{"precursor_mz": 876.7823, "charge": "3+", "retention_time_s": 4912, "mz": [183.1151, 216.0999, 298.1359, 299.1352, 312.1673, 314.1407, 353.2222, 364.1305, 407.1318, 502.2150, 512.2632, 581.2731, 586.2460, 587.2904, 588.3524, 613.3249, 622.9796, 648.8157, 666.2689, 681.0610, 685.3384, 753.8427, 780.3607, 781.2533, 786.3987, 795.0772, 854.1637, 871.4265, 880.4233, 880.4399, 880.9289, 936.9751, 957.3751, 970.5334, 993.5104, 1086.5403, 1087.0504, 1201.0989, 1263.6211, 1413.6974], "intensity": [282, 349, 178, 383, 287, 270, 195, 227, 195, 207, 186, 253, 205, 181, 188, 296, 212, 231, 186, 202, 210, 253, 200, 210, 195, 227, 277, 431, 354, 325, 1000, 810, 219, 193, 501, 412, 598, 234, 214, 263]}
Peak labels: 312.1673 y3; 613.3249 y6; 1413.6974 y13; 786.3987 y15++; 880.4399 y17++; 936.9751 y18++; 993.5104 y19++; 1086.5403 y20++; 1201.0989 y22++; 970.5334 b8; 871.4265 y17-H2O++; 1087.0504 y20++ isotope
Interpretation: INTQWLLTSGTTEANAWKSTLVGH (probable)
Formula: C117H182N32O37; Monoisotopic mass: 2627.3344 Da; Precursor mass error: -3.5 ppm; Explained intensity: 38%; Bonds covered: 10 of 23; Measured neutral mass: 2627.325 Da; Termini: one end was not made by the enzyme; Order not shown by the fragments: I1-N2, T3-Q4, G10-T11, T12-K18, S19-L21, V22-H24

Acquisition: Sample details: organism: adeno-associated virus (recombinant vector); strain: AAV serotype 9; material: purified recombinant AAV vector preparation. Enzyme: trypsin. The mass spectrometer was timsTOF fleX MALDI-2.